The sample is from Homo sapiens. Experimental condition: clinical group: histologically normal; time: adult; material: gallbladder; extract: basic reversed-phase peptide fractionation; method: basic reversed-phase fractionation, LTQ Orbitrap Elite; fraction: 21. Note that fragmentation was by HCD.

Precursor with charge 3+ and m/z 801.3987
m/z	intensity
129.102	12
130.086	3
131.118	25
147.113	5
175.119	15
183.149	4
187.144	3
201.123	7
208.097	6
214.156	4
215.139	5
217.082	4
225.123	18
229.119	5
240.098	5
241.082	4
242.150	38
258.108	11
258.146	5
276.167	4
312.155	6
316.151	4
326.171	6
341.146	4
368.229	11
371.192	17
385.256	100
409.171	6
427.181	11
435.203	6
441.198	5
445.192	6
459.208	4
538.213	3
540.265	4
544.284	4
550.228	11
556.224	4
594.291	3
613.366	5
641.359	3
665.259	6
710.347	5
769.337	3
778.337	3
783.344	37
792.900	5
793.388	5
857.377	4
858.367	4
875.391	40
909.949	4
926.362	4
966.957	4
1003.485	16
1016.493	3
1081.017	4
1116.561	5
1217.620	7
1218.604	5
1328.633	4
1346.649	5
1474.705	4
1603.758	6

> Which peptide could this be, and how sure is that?
LQEVDTIEQETIKPLDDC[+57.0215]QK (very strong)

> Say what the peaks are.
- y1-18, 129.10
- y1-17, 130.09
- y1, 147.11
- a2, 214.16
- b2-17, 225.12
- b2, 242.15
- y2-17, 258.15
- int VDT, 316.15
- int PLD, 326.17
- b3, 371.19
- y3, 435.20
- int PLDD, 441.20
- int EVDT, 445.19
- int DTIE, 459.21
- y4, 550.23
- y5, 665.26
- y6, 778.34
- y13-18(2+), 793.39
- y7-18, 857.38
- y7-17, 858.37
- y7, 875.39
- y16(2+), 966.96
- y8, 1003.49
- y17(2+), 1016.49
- y18(2+), 1081.02
- y9, 1116.56
- y10, 1217.62
- y11-18, 1328.63
- y11, 1346.65
- y12, 1474.71
- y13, 1603.76